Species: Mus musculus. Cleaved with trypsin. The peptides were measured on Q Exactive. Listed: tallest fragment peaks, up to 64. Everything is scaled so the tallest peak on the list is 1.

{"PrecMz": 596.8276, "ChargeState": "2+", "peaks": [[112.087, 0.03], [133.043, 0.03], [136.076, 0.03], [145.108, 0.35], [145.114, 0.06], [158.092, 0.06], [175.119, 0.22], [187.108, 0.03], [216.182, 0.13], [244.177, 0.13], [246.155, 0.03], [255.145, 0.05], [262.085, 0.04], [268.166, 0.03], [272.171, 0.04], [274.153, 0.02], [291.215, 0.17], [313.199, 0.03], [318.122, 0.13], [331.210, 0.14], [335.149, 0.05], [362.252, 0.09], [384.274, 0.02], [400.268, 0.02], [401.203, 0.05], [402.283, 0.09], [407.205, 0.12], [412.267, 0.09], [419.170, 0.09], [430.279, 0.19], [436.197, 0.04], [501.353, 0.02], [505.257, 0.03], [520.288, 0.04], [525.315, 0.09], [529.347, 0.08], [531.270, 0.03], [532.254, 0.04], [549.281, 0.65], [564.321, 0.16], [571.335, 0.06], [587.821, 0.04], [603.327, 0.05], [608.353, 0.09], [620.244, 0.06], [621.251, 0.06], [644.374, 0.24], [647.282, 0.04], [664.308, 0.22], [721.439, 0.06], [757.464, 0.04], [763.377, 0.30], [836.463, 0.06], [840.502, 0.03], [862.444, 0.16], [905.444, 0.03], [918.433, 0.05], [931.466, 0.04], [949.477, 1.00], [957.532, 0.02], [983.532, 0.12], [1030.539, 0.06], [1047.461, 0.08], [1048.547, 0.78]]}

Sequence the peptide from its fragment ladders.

Precursor m/z 596.8276 at 2+ works out to 1191.641 Da neutral mass.

y-ion series, C-terminus onward, starting at 19.018 (water plus a proton):
y1 175.119: +156.101 = R
y2 335.149: +160.030 = C(+57.02)
y3 436.197: +101.048 = T
y4 549.281: +113.084 = L/I
y5 664.308: +115.027 = D
y6 763.377: +99.069 = V
y7 862.444: +99.067 = V
y8 949.477: +87.033 = S
Last y -> MH+ (whole peptide): 243.17 = V with the terminal +144.10

The b-ion series, read from the N-terminus, with a start of 1.007 (one proton):
b1 244.177: +243.170 = V with the terminal +144.10
b2 331.210: +87.033 = S
b3 430.279: +99.069 = V
b4 529.347: +99.068 = V
b5 644.374: +115.027 = D
b6 757.464: +113.090 = L/I
How far from the last b ion to MH+ minus water? 417.17 = an unresolved gap

The match is (itraq4)-VSVVDLTC(cam)R (calculated mass 1191.640 Da). The ladders do not distinguish L from I.

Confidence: 0.99
What each peak is: y8 = 949.477 | y4 = 549.281 | cleaved tag = 145.108 | y6 = 763.377 | b5 = 644.374 | y5 = 664.308 | y1 = 175.119 | b3 = 430.279 | y7 = 862.444 | b2 = 331.210 | y2-NH3 = 318.122 | b1 = 244.177 | a1 = 216.182 | a3 = 402.283 | y3-NH3 = 419.170 | b3-H2O = 412.267 | b4 = 529.347 | y1-NH3 = 158.092 | SVVD internal = 401.203 | y2 = 335.149 | y5-NH3 = 647.282 | y4-NH3 = 532.254 | y3 = 436.197 | y8-H2O = 931.466 | b6 = 757.464 | precursor-H2O 2+ = 587.821 | TC(cam) internal = 262.085 | imm(C(cam)) = 133.043 | SV internal = 187.108 | b2-H2O = 313.199 | b7-H2O = 840.502 | imm(R-NH3) = 112.087 | y4-H2O = 531.270 | a4 = 501.353